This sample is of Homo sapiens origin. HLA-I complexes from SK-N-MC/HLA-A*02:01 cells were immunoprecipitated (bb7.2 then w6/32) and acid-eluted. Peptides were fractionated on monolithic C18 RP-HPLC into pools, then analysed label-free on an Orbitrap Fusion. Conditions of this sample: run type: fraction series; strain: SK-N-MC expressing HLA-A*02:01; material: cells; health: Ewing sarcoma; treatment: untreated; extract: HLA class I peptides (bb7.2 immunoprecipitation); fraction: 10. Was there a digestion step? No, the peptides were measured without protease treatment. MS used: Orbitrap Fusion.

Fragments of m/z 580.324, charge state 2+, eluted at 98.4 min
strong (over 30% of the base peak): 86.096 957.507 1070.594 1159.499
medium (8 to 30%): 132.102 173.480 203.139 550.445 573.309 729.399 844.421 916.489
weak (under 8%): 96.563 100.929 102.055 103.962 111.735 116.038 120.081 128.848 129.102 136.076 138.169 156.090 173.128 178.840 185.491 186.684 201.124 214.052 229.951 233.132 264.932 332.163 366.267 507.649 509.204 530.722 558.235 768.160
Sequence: ALM(ox)LQGVDLLA
How sure: 0.99
Calculated mass: 1158.6318 Da | Source protein: 60 kDa heat shock protein, mitochondrial (HSPD1, P10809) | Location: 38-48 | Measured neutral mass: 1158.633 Da | Stretches of unproven order: A1-M3, L4-Q5, G6-V7
Interpreted peaks: 203.14 y2, 332.16 b3, 573.31 b5, 729.40 b7, 844.42 b8, 957.51 b9, 1070.59 b10, 86.10 immonium L/I